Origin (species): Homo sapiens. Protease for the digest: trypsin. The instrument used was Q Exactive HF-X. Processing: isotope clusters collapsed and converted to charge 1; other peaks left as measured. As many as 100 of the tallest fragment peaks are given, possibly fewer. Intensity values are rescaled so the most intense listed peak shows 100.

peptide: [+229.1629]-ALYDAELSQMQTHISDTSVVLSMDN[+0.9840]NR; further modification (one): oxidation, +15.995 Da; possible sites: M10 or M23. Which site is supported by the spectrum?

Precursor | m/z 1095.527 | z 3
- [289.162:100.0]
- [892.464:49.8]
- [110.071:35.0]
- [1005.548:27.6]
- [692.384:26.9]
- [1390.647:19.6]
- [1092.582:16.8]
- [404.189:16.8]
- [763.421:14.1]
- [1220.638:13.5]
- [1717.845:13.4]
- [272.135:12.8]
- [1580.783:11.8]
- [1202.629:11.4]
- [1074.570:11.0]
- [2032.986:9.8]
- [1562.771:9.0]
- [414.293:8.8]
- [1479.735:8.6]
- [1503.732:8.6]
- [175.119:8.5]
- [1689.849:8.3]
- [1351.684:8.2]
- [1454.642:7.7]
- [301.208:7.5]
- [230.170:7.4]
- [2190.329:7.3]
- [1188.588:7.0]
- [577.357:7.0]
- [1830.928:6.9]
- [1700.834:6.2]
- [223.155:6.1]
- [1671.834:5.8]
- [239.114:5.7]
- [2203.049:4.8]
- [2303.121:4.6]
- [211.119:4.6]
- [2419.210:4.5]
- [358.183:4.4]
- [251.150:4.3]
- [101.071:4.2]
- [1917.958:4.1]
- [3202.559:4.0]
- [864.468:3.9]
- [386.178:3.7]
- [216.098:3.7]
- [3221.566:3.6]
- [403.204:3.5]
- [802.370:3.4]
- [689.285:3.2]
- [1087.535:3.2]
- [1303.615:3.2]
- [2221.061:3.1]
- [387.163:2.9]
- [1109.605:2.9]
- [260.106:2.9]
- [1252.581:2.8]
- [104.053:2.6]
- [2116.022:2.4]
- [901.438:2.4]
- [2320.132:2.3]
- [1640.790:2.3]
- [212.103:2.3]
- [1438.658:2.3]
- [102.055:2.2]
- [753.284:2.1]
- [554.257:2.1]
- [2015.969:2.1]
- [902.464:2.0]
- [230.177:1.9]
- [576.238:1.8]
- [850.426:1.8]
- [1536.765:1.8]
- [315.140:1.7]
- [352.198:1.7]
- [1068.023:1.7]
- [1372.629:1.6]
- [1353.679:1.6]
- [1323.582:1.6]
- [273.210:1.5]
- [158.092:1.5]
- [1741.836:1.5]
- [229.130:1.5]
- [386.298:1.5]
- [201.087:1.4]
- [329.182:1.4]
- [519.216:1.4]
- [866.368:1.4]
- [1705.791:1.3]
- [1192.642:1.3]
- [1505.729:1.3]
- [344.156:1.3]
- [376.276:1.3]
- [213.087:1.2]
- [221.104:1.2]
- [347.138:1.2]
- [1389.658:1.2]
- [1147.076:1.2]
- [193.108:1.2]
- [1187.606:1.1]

M23, not M10, is consistent with b12 at 1580.783, b13 at 1717.845 and b16 at 2032.986. Assigned site M23: [+229.1629]-ALYDAELSQMQTHISDTSVVLSM[+15.9949]DN[+0.9840]NR.

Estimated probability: 99%
Peak labels:
- 101.07: imm. Q
- 102.06: imm. E
- 104.05: imm. M
- 110.07: imm. H
- 158.09: y1-17
- 175.12: y1
- 201.09: internal AE
- 211.12: internal TH-28
- 216.10: internal SQ
- 221.10: internal TH-18
- 223.16: internal HI-28
- 230.17: cleaved tag
- 239.11: internal TH
- 251.15: internal HI
- 260.11: internal QM
- 272.14: y2-17
- 273.21: a1
- 289.16: y2
- 301.21: b1
- 329.18: internal LSQ
- 347.14: internal SQM
- 352.20: internal THI
- 386.18: y3-18
- 386.30: a2
- 387.16: y3-17
- 404.19: y3
- 414.29: b2
- 519.22: y4
- 577.36: b3
- 689.29: y6-64
- 692.38: b4
- 753.28: y6
- 763.42: b5
- 802.37: y7-64
- 850.43: b13-18(2+)
- 864.47: a6
- 866.37: y7
- 892.46: b6
- 901.44: y8-64
- 1005.55: b7
- 1074.57: b8-18
- 1087.54: y10-64
- 1092.58: b8
- 1188.59: y11-64
- 1192.64: a9
- 1202.63: b9-18
- 1220.64: b9
- 1252.58: y11
- 1303.62: y12-64
- 1351.68: b10
- 1390.65: y13-64
- 1454.64: y13
- 1479.74: b11
- 1503.73: y14-64
- 1562.77: b12-18
- 1580.78: b12
- 1640.79: y15-64
- 1689.85: a13
- 1717.85: b13
- 1741.84: y16-64
- 1830.93: b14
- 1917.96: b15
- 2015.97: b16-17
- 2032.99: b16
- 2116.02: b17-18
- 2203.05: b18-18
- 2221.06: b18
- 2303.12: b19-17
- 2320.13: b19
- 2419.21: b20